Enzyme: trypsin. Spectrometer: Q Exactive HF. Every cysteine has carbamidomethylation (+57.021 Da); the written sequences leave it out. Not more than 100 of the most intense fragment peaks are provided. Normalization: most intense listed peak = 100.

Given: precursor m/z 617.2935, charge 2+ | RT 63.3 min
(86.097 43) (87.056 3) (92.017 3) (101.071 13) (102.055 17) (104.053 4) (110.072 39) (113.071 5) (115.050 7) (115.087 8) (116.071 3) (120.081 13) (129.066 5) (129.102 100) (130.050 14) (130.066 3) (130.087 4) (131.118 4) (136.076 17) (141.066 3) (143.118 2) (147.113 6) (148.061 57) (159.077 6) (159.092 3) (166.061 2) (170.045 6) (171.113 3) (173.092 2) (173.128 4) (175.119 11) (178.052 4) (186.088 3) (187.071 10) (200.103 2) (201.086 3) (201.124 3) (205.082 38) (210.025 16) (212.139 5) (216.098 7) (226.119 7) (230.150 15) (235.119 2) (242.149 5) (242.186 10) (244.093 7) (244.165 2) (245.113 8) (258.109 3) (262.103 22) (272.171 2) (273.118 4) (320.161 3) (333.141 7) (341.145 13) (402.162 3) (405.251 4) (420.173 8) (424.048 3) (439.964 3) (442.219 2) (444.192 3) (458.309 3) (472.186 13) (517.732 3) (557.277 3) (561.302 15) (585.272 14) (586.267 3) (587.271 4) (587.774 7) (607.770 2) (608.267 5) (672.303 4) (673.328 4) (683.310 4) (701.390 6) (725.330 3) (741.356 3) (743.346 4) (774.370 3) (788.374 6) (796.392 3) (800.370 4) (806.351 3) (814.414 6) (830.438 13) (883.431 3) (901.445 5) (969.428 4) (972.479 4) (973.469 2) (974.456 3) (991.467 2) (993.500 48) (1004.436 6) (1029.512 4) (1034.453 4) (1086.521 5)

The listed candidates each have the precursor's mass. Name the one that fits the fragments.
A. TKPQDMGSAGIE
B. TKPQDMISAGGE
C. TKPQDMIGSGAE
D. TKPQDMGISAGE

Candidate B. Matched fragment ions of the b and y series: 4 for A, 12 for B, 6 for C and 6 for D.

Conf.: very high, 99%
Peak identities:
y1 148.061
L/I immonium 86.097
y2 205.082
y3 262.103
E immonium 102.055
b2 230.150
internal-PQDMI 585.272
y1-H2O 130.050
internal-PQDM 472.186
Q immonium 101.071
internal-PQD 341.145
y2-H2O 187.071
y5 420.173
y4 333.141
y3-H2O 244.093
internal-SAG 216.098
b7 814.414
y10 1004.436
b2-H2O 212.139
b8 901.445
b11 1086.521
b9 972.479
M immonium 104.053
internal-PQDMIS 672.303
internal-SAGG 273.118
b10 1029.512
internal-AGG 186.088
b8-H2O 883.431
y5-H2O 402.162
b8-H2O(2+) 442.219